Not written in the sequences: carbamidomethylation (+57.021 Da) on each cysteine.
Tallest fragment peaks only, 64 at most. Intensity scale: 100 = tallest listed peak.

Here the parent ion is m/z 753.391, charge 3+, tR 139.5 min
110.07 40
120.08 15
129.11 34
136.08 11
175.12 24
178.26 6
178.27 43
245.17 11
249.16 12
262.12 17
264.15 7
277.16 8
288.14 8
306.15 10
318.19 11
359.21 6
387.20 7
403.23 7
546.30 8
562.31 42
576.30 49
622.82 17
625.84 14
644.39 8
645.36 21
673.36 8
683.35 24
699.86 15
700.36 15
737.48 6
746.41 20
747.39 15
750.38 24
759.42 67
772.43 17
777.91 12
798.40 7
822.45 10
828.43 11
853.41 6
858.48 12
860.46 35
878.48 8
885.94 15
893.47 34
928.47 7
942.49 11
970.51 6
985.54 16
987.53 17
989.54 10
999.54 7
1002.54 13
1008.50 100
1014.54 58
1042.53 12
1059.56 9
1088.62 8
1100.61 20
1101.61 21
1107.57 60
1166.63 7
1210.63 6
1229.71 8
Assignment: RFNIIDTPGHVDFTIEVER, 0.99
Modifications: none
Molecular formula: C101H156N28O31
Intensity explained: 59%
Protein match: Elongation factor G (fusA, Q2K9L9)
Neutral mass: 2257.151 Da
Residues the ladder does not order: R1-I5, P8-G9, I15-E16, V17-E18
Marked peaks: 110.07 immonium H, 120.08 immonium F, 175.12 y1, 262.12 FN internal, 403.23 y3, 576.30 b10++, 622.82 y10++, 625.84 b11++, 644.39 b5, 645.36 y5, 683.35 b12++, 699.86 y12++, 700.36 y12++ isotope, 746.41 y6, 747.39 precursor-H2O+++, 750.38 y13++, 759.42 b6, 798.40 b14-H2O++, 860.46 b7, 893.47 y7, 928.47 b16++, 1008.50 y8, 1014.54 b9, 1042.53 b18++, 1107.57 y9

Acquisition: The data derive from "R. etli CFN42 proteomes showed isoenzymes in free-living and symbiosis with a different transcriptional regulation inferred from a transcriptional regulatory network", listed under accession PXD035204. organism=Rhizobium etli CFN 42. Conditions of this sample: strain: CFN42; material: free-living cells; setting: free-living culture; time: 6 h growth; medium: minimal medium with ammonium chloride and succinate. Cleaved with trypsin. Acquisition details: instrument LTQ, fragmentation HCD.